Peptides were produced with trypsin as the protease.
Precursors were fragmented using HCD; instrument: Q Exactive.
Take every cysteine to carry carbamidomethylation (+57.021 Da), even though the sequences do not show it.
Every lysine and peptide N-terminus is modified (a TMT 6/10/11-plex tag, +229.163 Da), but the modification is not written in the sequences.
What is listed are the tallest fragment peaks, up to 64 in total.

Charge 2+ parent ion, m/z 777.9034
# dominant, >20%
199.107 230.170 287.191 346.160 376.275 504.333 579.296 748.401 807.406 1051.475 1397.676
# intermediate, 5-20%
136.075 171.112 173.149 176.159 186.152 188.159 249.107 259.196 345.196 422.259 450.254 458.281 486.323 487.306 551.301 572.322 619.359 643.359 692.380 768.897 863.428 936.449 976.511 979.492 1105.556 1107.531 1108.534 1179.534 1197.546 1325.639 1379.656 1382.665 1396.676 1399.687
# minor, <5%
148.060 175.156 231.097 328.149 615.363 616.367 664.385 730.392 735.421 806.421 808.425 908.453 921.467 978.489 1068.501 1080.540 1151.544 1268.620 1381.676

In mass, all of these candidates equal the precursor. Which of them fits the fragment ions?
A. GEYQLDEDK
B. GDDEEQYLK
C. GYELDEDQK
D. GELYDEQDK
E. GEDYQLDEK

Option: C; peptide: GYELDEDQK. Per candidate, the matched b and y ions number 6 for A, 4 for B, 16 for C, 10 for D and 4 for E.

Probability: 0.99
Annotation:
230.170 cleaved tag
504.333 y2
807.406 b5
1051.475 b7
579.296 b3
748.401 y4
376.275 y1
287.191 b1
450.254 b2
422.259 a2
551.301 a3
863.428 y5
619.359 y3
136.075 imm(Y)
487.306 y2-NH3
692.380 b4
936.449 b6
976.511 y6
1179.534 b8
259.196 a1
1105.556 y7
768.897 precursor-H2O²⁺
486.323 y2-H2O
908.453 a6
664.385 a4
730.392 y4-H2O
1268.620 y8
1151.544 a8